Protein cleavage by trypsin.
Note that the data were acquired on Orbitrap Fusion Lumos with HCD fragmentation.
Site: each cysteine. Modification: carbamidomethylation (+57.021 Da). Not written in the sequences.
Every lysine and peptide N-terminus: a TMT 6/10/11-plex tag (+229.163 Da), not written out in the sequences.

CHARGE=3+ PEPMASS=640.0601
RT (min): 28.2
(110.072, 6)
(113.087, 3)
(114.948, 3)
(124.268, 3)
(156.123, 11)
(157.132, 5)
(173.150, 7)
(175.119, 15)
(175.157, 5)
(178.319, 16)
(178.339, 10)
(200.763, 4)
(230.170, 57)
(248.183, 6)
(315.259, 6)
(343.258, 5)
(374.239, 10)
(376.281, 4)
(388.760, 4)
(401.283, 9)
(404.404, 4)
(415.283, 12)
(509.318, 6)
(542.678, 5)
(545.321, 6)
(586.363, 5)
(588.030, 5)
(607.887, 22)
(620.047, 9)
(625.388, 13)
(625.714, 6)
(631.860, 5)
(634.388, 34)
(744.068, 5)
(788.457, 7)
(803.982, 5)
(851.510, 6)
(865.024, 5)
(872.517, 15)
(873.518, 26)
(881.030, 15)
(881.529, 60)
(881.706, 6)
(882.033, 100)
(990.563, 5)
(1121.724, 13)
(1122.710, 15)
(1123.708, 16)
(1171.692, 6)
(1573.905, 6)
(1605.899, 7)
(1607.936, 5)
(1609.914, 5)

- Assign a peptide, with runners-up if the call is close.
  IKEVNETNKR
P(correct): 0.95
Competing matches: none found

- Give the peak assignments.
  y1 = 175.119, y4^2+ = 374.239, y6 = 990.563, y7^2+ = 545.321, y9^2+ = 788.457, b1 = 343.258, b3^2+ = 415.283, b6 = 1171.692, b6^2+ = 586.363, b9^2+ = 872.517, a1 = 315.259, p-NH3^3+ = 634.388, whole tag = 230.170

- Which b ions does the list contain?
  b1, b3, b6 and b9.

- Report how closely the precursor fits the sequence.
  Calculation gives m/z 640.0611, hence an error of -1.6 ppm.

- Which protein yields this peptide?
  E3 ubiquitin-protein ligase TRIM33 (TRIM33, Q9UPN9), residues 348 to 357.

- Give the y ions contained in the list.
  y1, y4, y6, y7 and y9.